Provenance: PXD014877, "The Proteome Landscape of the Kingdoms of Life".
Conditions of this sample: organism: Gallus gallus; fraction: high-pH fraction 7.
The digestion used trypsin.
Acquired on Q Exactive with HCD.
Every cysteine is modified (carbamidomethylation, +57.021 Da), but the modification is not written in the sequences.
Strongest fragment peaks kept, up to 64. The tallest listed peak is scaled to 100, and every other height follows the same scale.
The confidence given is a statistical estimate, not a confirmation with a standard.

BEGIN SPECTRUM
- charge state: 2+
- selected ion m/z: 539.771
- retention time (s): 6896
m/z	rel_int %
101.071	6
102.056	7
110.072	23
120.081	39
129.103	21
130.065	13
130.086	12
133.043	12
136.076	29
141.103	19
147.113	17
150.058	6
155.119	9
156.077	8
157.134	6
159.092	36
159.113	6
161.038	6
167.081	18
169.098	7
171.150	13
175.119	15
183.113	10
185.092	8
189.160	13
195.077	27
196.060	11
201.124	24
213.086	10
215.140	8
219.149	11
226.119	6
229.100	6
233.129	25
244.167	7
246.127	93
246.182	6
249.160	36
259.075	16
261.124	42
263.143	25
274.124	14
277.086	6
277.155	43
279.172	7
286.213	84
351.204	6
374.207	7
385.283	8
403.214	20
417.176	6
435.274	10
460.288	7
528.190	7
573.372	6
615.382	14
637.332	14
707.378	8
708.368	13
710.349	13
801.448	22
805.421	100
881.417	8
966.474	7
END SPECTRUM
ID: CLPASDLFR, very high, 99%
PTMs: only the fixed ones | Calculated monoisotopic mass: 1077.5277 Da | Cleavages seen: 5 of 8 | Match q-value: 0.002 | From protein: WD repeat-containing protein 7 (WDR7, A0A8V0Y4I9) | Protein's organism: Gallus gallus | Residues the ladder does not order: C1-L2, S5-D6, L7-F8
Matched peaks: 175.119 -> y1+, 435.274 -> y3+, 637.332 -> y5+, 708.368 -> y6+, 805.421 -> y7+, 403.214 -> y7++, 274.124 -> b2+, 133.043 -> a1+, 246.127 -> a2+, 120.081 -> imm. F